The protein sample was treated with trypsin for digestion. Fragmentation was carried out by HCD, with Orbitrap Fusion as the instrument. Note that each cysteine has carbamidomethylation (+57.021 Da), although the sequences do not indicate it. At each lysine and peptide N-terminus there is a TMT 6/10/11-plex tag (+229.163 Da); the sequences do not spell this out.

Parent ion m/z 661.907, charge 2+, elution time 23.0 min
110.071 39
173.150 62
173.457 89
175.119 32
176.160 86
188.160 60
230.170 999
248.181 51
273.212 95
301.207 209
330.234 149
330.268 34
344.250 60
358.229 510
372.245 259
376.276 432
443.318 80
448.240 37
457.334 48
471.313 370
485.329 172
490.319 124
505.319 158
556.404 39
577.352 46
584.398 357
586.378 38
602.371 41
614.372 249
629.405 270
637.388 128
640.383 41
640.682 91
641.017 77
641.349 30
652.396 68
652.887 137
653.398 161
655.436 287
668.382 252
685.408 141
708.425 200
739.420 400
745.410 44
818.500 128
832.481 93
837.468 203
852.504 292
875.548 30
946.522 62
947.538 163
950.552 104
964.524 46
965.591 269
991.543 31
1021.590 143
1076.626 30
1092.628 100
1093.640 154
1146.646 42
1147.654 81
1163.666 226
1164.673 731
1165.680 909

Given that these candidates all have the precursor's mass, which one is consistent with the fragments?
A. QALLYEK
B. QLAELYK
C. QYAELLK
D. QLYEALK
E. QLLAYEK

The answer is QLLAYEK, option E.

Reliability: 99%
Matched peaks: {"376.276": "y(1)", "505.319": "y(2)", "668.382": "y(3)", "739.420": "y(4)", "852.504": "y(5)", "965.591": "y(6)", "358.229": "b(1)", "471.313": "b(2)", "584.398": "b(3)", "655.436": "b(4)", "818.500": "b(5)", "947.538": "b(6)", "330.234": "a(1)", "443.318": "a(2)", "556.404": "a(3)", "653.398": "p-NH3²⁺", "230.170": "whole tag"}
Likely co-fragmented peptide: AAIEAFNK, charge 2, m/z 661.40; its peaks: b(2) 372.245, b(3) 485.329, y(2) 490.319, b(4) 614.372, y(3) 637.388, b(5) 685.408, y(4) 708.425, b(6) 832.481, y(5) 837.468, b(7) 946.522, y(6) 950.552, y(7) 1021.590